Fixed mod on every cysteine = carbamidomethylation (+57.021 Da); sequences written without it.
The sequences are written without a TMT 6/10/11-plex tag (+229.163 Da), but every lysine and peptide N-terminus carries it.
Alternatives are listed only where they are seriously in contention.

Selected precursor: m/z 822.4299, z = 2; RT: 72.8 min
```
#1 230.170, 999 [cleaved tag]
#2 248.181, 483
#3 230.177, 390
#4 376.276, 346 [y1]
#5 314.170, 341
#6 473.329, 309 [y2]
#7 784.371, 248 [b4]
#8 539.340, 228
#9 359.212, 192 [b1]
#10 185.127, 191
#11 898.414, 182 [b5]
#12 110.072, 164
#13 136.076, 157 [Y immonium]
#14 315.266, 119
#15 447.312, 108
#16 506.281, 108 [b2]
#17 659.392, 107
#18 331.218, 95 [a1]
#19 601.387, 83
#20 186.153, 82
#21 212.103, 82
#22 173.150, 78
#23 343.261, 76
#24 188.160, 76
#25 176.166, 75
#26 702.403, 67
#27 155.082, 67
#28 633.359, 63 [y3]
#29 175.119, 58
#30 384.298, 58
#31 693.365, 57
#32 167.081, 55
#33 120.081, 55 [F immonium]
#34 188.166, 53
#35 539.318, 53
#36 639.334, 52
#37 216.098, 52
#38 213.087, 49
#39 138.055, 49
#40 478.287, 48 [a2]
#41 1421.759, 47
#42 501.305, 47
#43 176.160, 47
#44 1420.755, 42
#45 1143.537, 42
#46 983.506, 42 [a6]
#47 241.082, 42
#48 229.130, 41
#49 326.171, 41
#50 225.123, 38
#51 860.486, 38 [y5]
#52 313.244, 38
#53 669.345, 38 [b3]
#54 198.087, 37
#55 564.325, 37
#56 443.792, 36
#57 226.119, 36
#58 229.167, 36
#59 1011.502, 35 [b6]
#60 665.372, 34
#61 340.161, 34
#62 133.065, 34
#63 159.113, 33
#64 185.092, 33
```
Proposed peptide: EFYDNLCPK
ID confidence: almost certain, 99%
Mods: only the fixed ones
Precursor error: +1.3 ppm
Matched intensity: 42%
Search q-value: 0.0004
Source protein: Active breakpoint cluster region-related protein (ABR, Q12979)
Protein's organism: Homo sapiens
Observed mass: 1642.845 Da
Residues the ladder does not order: none

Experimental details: The sample analysed here came from Homo sapiens. The sample was digested using trypsin. Instrument used: Q Exactive HF. Fragmentation used: HCD.